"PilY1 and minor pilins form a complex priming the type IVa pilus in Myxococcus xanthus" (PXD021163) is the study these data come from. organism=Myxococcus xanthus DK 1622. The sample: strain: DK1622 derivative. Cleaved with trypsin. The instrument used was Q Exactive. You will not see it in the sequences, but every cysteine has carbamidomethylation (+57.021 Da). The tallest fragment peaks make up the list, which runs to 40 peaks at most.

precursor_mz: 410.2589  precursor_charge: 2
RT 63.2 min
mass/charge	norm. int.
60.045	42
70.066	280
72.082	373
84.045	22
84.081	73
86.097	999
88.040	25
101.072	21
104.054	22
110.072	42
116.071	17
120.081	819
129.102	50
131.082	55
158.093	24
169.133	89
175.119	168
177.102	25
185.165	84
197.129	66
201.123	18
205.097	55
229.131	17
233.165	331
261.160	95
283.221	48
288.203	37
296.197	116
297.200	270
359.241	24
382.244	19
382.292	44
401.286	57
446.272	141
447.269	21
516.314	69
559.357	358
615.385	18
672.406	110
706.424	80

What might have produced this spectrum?
LFLSLAR - very strong

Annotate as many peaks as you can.
60.045 imm(S) | 86.097 imm(L/I) | 120.081 imm(F) | 158.093 y1-NH3 | 175.119 y1 | 201.123 internal LS | 229.131 y2-NH3 | 233.165 a2 | 261.160 b2 | 359.241 y3 | 446.272 y4 | 559.357 y5 | 706.424 y6

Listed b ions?
b2.

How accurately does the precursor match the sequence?
The computed m/z is 410.2580; the error is therefore +2.2 ppm.

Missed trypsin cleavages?
Zero missed sites.

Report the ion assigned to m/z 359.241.
You are looking at y3 at m/z 359.241, which corresponds to the last 3 residues (LAR), charge 1+.